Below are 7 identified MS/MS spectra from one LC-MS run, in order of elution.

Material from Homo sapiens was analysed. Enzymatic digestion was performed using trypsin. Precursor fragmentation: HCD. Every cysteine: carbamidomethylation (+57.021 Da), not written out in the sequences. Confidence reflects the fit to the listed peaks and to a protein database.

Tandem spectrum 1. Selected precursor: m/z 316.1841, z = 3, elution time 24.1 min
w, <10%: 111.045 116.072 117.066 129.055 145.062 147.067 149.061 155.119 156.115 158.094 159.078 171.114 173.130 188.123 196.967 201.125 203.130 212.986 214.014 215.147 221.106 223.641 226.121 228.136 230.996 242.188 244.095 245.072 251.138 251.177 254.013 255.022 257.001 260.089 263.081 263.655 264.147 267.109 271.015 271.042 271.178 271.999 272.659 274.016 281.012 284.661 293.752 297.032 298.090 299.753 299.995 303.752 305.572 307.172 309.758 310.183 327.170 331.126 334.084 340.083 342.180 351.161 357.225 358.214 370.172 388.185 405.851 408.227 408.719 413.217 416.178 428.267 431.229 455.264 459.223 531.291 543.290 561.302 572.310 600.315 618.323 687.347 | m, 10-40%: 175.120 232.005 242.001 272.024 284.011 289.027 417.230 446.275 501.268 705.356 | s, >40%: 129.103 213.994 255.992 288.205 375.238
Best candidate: LKSGDASLR [secure, 99%]
Annotation: 158.094 is y1-NH3, 175.120 is y1, 188.123 is y3++, 223.641 is y4++, 242.188 is b2, 244.095 is internal GDA, 251.138 is b5++, 260.089 is internal SGD, 271.178 is y2-NH3, 288.205 is y2, 310.183 is precursor-H2O+++, 331.126 is internal SGDA, 357.225 is y3-H2O, 358.214 is y3-NH3, 375.238 is y3, 388.185 is internal KSGD, 408.227 is y8-H2O++, 408.719 is y8-NH3++, 417.230 is y8++, 428.267 is y4-H2O, 446.275 is y4, 501.268 is b5, 543.290 is y5-H2O, 561.302 is y5, 572.310 is b6, 600.315 is y6-H2O, 618.323 is y6, 687.347 is y7-H2O, 705.356 is y7

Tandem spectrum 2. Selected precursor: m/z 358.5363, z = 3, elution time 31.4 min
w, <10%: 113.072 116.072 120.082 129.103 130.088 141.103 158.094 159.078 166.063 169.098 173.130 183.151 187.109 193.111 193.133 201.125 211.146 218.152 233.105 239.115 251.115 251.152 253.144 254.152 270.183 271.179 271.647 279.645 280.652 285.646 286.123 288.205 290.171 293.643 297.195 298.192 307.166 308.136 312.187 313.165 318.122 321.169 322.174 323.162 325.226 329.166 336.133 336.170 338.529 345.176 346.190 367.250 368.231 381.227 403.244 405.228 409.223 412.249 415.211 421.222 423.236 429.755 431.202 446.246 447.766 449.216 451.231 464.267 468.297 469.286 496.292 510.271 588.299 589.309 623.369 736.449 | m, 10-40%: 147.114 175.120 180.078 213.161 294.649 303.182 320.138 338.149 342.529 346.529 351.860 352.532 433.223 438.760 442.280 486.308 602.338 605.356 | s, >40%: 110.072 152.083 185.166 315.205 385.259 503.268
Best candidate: [Acetyl]-HASLHTPLR [secure, 99%]
Annotation: 110.072 is immonium H, 152.083 is a1, 158.094 is y1-NH3, 159.078 is internal AS, 173.130 is internal SL-CO, 175.120 is y1, 180.078 is b1, 183.151 is internal PL-CO, 193.133 is y3++, 201.125 is internal SL, 211.146 is internal PL, 233.105 is b2-H2O, 239.115 is internal HT, 251.115 is b2, 251.152 is internal LH, 271.179 is y2-NH3, 285.646 is b5-H2O++, 288.205 is y2, 294.649 is b5++, 303.182 is y5-H2O++, 312.187 is y5++, 320.138 is b3-H2O, 336.170 is b6-H2O++, 338.149 is b3, 345.176 is b6++, 352.532 is precursor-H2O+++, 367.250 is y3-H2O, 368.231 is y3-NH3, 385.259 is y3, 403.244 is y7-H2O++, 409.223 is internal ASLH, 412.249 is y7++, 423.236 is a4, 433.223 is b4-H2O, 438.760 is y8-H2O++, 447.766 is y8++, 451.231 is b4, 468.297 is y4-H2O, 469.286 is y4-NH3, 486.308 is y4, 588.299 is b5, 605.356 is y5-H2O, 623.369 is y5, 736.449 is y6

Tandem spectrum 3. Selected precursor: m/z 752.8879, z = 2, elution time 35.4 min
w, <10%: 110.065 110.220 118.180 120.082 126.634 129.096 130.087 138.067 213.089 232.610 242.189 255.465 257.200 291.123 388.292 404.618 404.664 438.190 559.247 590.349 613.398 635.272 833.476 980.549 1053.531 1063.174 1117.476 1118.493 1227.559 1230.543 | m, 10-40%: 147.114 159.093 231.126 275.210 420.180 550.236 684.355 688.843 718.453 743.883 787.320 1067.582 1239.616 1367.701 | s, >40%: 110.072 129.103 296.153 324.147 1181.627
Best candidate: HWNSFDTQTLKK [secure, 99%]
Annotation: 110.072 is immonium H, 120.082 is immonium F, 129.103 is y1-H2O, 130.087 is y1-NH3, 147.114 is y1, 159.093 is immonium W, 242.189 is internal LK, 257.200 is y2-H2O, 275.210 is y2, 296.153 is a2, 324.147 is b2, 388.292 is y3, 420.180 is b3-H2O, 438.190 is b3, 550.236 is b9-H2O++, 559.247 is b9++, 684.355 is y11++, 718.453 is y6, 743.883 is precursor-H2O++, 787.320 is b6, 833.476 is y7, 980.549 is y8, 1067.582 is y9, 1117.476 is b9, 1181.627 is y10, 1230.543 is b10, 1367.701 is y11

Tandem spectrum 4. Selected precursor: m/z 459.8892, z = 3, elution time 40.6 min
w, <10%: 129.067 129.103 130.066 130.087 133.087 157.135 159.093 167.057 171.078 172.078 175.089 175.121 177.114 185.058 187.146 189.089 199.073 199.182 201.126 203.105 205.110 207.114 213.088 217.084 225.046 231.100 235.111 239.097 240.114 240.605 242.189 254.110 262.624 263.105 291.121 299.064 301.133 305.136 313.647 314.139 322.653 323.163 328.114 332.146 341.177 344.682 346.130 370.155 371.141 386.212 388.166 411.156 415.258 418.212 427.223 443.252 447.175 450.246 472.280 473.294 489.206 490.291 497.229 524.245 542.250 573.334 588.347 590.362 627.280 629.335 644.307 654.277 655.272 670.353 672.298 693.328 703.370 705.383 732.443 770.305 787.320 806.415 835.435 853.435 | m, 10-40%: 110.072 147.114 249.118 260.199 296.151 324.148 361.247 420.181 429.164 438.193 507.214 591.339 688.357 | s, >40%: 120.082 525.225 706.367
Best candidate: HWNSFDTQ[Deamidated]TLK [secure, 99%]
Annotation: 110.072 is immonium H, 120.082 is immonium F, 129.103 is y1-H2O, 130.087 is y1-NH3, 147.114 is y1, 159.093 is immonium W, 189.089 is internal DT-CO, 199.073 is internal DT-H2O, 203.105 is internal TQ[Deamidated]-CO, 207.114 is internal SF-CO, 213.088 is internal TQ[Deamidated]-H2O, 217.084 is internal DT, 231.100 is internal TQ[Deamidated], 235.111 is internal SF, 242.189 is y2-H2O, 254.110 is b4-H2O++, 260.199 is y2, 263.105 is internal FD, 296.151 is a2, 301.133 is internal WN, 314.139 is internal TQ[Deamidated]T-H2O, 324.148 is b2, 332.146 is internal TQ[Deamidated]T, 344.682 is y6-H2O++, 361.247 is y3, 370.155 is internal WNS-H2O, 388.166 is internal WNS, 418.212 is y7-H2O++, 420.181 is b3-H2O, 427.223 is y7++, 438.193 is b3, 447.175 is internal DTQ[Deamidated]T, 472.280 is y4-H2O, 490.291 is y4, 497.229 is a4, 507.214 is b4-H2O, 525.225 is b4, 573.334 is y5-H2O, 591.339 is y5, 654.277 is b5-H2O, 655.272 is b5-NH3, 672.298 is b5, 688.357 is y6-H2O, 706.367 is y6, 787.320 is b6, 853.435 is y7

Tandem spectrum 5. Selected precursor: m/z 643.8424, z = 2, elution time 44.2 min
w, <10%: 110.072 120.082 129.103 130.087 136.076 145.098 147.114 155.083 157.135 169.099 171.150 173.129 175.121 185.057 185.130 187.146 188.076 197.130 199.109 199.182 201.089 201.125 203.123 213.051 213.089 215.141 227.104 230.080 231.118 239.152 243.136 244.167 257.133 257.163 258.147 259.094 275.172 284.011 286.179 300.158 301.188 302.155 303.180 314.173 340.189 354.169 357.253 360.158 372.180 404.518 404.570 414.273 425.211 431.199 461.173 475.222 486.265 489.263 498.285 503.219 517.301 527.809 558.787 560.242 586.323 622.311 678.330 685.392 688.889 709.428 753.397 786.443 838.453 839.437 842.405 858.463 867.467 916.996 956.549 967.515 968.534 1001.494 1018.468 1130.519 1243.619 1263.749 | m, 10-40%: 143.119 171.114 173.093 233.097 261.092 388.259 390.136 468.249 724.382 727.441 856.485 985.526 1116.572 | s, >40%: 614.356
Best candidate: AVMEQ[Deamidated]IPEIQK [secure, 99%]
Annotation: 129.103 is y1-H2O, 130.087 is y1-NH3, 143.119 is a2, 147.114 is y1, 171.114 is b2, 199.109 is internal PE-CO, 203.123 is internal VM-CO, 215.141 is internal Q[Deamidated]I-CO, 227.104 is internal PE, 231.118 is internal VM, 233.097 is internal ME-CO, 243.136 is internal Q[Deamidated]I, 257.163 is y2-H2O, 258.147 is y2-NH3, 259.094 is internal EQ[Deamidated], 261.092 is internal ME, 275.172 is y2, 302.155 is b3, 340.189 is internal Q[Deamidated]IP, 354.169 is internal EQ[Deamidated]I-H2O, 360.158 is internal VME, 372.180 is internal EQ[Deamidated]I, 388.259 is y3, 390.136 is internal MEQ[Deamidated], 431.199 is b4, 468.249 is internal PEIQ, 503.219 is internal MEQ[Deamidated]I, 517.301 is y4, 558.787 is y9++, 560.242 is b5, 614.356 is y5, 709.428 is y6-H2O, 727.441 is y6, 856.485 is y7, 967.515 is y8-H2O, 985.526 is y8, 1116.572 is y9

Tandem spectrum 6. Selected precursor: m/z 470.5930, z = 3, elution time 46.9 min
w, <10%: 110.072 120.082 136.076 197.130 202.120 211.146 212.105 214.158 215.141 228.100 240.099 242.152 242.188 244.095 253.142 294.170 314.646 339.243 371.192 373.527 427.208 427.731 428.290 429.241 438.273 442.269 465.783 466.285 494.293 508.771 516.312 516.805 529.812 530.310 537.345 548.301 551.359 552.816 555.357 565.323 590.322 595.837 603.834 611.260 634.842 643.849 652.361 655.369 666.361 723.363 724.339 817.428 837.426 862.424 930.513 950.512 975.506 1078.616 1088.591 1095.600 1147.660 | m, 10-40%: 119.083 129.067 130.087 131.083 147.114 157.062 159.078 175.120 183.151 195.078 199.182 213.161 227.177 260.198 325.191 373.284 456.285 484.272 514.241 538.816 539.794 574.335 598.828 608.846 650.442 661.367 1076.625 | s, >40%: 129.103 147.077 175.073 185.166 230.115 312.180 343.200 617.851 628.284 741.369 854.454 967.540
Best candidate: VLTQLLLNSDHR at M+1 [probable, 90%]
Annotation: 110.072 is immonium H, 175.120 is y1, 185.166 is a2, 197.130 is internal LT-H2O, 199.182 is internal LL-CO, 202.120 is internal TQ-CO, 212.105 is internal TQ-H2O, 213.161 is b2, 214.158 is internal QL-CO, 215.141 is internal LT, 227.177 is internal LL, 230.115 is internal TQ, 242.152 is internal QL, 294.170 is y2-H2O, 312.180 is y2, 314.646 is y5++, 325.191 is internal LTQ-H2O, 343.200 is internal LTQ, 371.192 is y6++, 427.208 is y3, 427.731 is y7++, 442.269 is b4, 456.285 is internal LTQL, 484.272 is y8++, 514.241 is y4, 537.345 is b5-H2O, 539.794 is y9-NH3++, 548.301 is y9++, 555.357 is b5, 598.828 is y10++, 608.846 is b11-H2O++, 611.260 is y5-NH3, 617.851 is b11++, 628.284 is y5, 655.369 is y11++, 723.363 is y6-H2O, 724.339 is y6-NH3, 741.369 is y6, 837.426 is y7-NH3, 854.454 is y7, 950.512 is y8-NH3, 967.540 is y8, 1095.600 is y9

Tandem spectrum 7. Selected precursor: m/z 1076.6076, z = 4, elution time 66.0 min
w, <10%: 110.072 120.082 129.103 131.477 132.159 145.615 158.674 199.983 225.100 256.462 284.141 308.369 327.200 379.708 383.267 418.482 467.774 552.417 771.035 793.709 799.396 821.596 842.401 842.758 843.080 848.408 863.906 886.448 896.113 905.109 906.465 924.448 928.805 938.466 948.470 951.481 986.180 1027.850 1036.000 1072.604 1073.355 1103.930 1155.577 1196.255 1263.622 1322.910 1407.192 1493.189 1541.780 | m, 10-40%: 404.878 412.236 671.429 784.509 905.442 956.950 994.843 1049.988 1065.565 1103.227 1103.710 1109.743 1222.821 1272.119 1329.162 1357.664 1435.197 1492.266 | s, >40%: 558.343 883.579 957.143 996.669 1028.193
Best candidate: HSLSETEKTDNFSIHWWPISFIGVGLVLLIVLIPWKK [probable, 90%]
Annotation: 110.072 is immonium H, 120.082 is immonium F, 129.103 is y1-H2O, 225.100 is b2, 284.141 is internal WP, 383.267 is internal GLVL, 412.236 is internal PWK, 558.343 is y4, 671.429 is y5, 784.509 is y6, 799.396 is b20+++, 848.408 is b21+++, 863.906 is b15++, 883.579 is y7, 905.109 is b23+++, 956.950 is b16++, 957.143 is b25+++, 994.843 is b26+++, 996.669 is y8, 1027.850 is b27+++, 1049.988 is b17++, 1065.565 is b28+++, 1103.227 is y20++, 1109.743 is y9, 1196.255 is y21++, 1222.821 is y10, 1272.119 is b21++, 1435.197 is b25++